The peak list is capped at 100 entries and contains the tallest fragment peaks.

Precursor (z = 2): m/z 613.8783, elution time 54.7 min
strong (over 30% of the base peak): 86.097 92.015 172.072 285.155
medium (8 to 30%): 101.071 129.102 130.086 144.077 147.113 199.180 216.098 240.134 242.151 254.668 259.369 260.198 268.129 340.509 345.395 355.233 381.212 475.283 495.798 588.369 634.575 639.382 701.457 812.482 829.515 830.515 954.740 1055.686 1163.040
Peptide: (carb)-QLLQLLSQIK
Reliability: 85%
Molecular formula: C55H99N15O16; Monoisotopic mass: 1225.7394 Da; Intensity explained: 75%; Backbone bonds with an ion: 8 of 9; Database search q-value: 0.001; Observed mass: 1225.742 Da
Peak assignments:
147.113 y1
260.198 y2
475.283 y4
588.369 y5
701.457 y6
829.515 y7
1055.686 y9
172.072 b1
285.155 b2
639.382 b5
129.102 y1-H2O
130.086 y1-NH3
812.482 y7-NH3
268.129 b2-NH3
381.212 b3-NH3
144.077 a1
216.098 internal-SQ
242.151 internal-LQ
355.233 internal-LLQ
86.097 imm L/I
101.071 imm Q

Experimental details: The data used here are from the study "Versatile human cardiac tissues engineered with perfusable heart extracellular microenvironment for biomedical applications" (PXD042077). Derived from Sus scrofa domesticus. Sample conditions: material: decellularized heart extracellular matrix hydrogel. Enzyme used for proteolysis: trypsin. Instrument: Q Exactive HF (fragmentation by HCD).